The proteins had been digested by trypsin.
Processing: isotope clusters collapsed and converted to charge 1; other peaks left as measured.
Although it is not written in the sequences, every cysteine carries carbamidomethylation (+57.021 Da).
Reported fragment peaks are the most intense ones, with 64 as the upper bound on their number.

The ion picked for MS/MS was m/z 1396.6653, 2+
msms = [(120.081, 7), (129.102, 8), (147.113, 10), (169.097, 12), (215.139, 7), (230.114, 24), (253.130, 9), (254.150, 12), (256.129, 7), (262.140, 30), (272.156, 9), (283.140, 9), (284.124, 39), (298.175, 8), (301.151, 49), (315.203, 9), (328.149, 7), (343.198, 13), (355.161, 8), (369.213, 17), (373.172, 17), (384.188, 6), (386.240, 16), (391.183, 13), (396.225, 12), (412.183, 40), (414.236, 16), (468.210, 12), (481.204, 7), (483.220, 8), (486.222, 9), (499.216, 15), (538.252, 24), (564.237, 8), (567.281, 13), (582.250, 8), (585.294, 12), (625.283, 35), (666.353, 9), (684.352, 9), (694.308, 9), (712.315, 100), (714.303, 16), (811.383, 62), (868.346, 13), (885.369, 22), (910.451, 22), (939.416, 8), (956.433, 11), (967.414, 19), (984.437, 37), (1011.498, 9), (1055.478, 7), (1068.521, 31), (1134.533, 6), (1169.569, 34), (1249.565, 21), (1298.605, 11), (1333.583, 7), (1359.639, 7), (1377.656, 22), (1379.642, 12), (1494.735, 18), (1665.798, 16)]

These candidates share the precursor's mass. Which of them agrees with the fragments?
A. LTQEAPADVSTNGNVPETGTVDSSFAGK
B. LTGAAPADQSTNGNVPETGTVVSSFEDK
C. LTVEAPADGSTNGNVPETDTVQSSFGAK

The answer is B. Matched b and y ions per candidate: 3 for A, 16 for B and 2 for C.

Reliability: 0.99
Peaks accounted for:
| m/z | ion |
|---|---|
| 147.113 | y1 |
| 262.140 | y2 |
| 391.183 | y3 |
| 538.252 | y4 |
| 625.283 | y5 |
| 712.315 | y6 |
| 811.383 | y7 |
| 910.451 | y8 |
| 1011.498 | y9 |
| 1068.521 | y10 |
| 1169.569 | y11 |
| 1665.798 | y16 |
| 215.139 | b2 |
| 343.198 | b4 |
| 414.236 | b5 |
| 1298.605 | b14 |
| 129.102 | y1-H2O |
| 373.172 | y3-H2O |
| 694.308 | y6-H2O |
| 1377.656 | y13-H2O |
| 254.150 | b3-H2O |
| 396.225 | b5-H2O |
| 315.203 | a4 |
| 386.240 | a5 |
| 169.097 | internal-AP |
| 230.114 | internal-TGA |
| 284.124 | internal-PAD |
| 301.151 | internal-TGAA |
| 328.149 | internal-PET |
| 355.161 | internal-APAD |
| 412.183 | internal-PADQ |
| 486.222 | internal-PETGT |
| 499.216 | internal-PADQS |
| 120.081 | imm(F) |